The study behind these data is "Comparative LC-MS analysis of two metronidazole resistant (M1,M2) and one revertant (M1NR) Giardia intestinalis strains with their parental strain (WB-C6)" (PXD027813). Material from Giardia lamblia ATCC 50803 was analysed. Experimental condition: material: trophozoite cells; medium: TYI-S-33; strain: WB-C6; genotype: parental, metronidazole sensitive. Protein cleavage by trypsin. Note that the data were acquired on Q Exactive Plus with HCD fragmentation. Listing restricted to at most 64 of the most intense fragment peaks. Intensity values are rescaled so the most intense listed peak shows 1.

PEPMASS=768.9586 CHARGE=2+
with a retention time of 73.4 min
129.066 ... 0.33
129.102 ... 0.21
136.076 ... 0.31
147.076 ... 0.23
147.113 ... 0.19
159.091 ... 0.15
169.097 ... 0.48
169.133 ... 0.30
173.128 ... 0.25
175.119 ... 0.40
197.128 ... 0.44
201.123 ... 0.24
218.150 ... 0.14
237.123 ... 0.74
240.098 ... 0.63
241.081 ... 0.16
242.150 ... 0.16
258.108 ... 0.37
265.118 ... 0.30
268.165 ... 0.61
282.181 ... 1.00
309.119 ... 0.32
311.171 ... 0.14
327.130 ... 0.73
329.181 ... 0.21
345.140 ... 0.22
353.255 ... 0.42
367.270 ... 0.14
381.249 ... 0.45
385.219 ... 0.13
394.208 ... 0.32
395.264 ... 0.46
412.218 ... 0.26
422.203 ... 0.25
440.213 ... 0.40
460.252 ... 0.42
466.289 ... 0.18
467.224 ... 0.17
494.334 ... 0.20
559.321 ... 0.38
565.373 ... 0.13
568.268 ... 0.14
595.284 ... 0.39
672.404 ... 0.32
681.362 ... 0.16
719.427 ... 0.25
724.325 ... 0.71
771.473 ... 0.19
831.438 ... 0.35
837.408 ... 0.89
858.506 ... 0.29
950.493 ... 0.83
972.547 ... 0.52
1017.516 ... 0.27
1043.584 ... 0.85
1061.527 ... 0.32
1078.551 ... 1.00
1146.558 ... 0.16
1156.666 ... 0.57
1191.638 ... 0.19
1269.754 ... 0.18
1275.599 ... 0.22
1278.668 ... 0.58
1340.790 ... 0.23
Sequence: VPALLANSVIVNQAK (99%)
Formula: C69H121N19O20; Calculated mass: 1535.9035 Da; Share of listed intensity explained: 40%; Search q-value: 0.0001; Residues the ladder does not order: N12-Q13
Assigned peaks:
129.066 ... 0.33 <none>
129.102 ... 0.21 <y1-H2O>
136.076 ... 0.31 <none>
147.076 ... 0.23 <none>
147.113 ... 0.19 <y1>
159.091 ... 0.15 <none>
169.097 ... 0.48 <none>
169.133 ... 0.30 <a2>
173.128 ... 0.25 <none>
175.119 ... 0.40 <none>
197.128 ... 0.44 <b2>
201.123 ... 0.24 <y2-NH3>
218.150 ... 0.14 <y2>
237.123 ... 0.74 <none>
240.098 ... 0.63 <none>
241.081 ... 0.16 <none>
242.150 ... 0.16 <none>
258.108 ... 0.37 <none>
265.118 ... 0.30 <none>
268.165 ... 0.61 <b3>
282.181 ... 1.00 <PAL internal>
309.119 ... 0.32 <none>
311.171 ... 0.14 <none>
327.130 ... 0.73 <none>
329.181 ... 0.21 <y3-NH3>
345.140 ... 0.22 <none>
353.255 ... 0.42 <a4>
367.270 ... 0.14 <none>
381.249 ... 0.45 <b4>
385.219 ... 0.13 <none>
394.208 ... 0.32 <none>
395.264 ... 0.46 <PALL internal>
412.218 ... 0.26 <none>
422.203 ... 0.25 <none>
440.213 ... 0.40 <none>
460.252 ... 0.42 <y4>
466.289 ... 0.18 <none>
467.224 ... 0.17 <none>
494.334 ... 0.20 <b5>
559.321 ... 0.38 <y5>
565.373 ... 0.13 <b6>
568.268 ... 0.14 <none>
595.284 ... 0.39 <none>
672.404 ... 0.32 <y6>
681.362 ... 0.16 <none>
719.427 ... 0.25 <y14++>
724.325 ... 0.71 <none>
771.473 ... 0.19 <y7>
831.438 ... 0.35 <none>
837.408 ... 0.89 <none>
858.506 ... 0.29 <y8>
950.493 ... 0.83 <none>
972.547 ... 0.52 <y9>
1017.516 ... 0.27 <none>
1043.584 ... 0.85 <y10>
1061.527 ... 0.32 <none>
1078.551 ... 1.00 <none>
1146.558 ... 0.16 <none>
1156.666 ... 0.57 <y11>
1191.638 ... 0.19 <none>
1269.754 ... 0.18 <y12>
1275.599 ... 0.22 <none>
1278.668 ... 0.58 <none>
1340.790 ... 0.23 <y13>
Apparently also in the isolation window: EQSIQLLEQYER (2+, m/z 768.39): 175.119 is y1, 258.108 is b2, 345.140 is b3, 467.224 is y3, 595.284 is y4, 724.325 is y5, 837.408 is y6, 950.493 is y7, 1078.551 is y8, 1191.638 is y9, 1278.668 is y10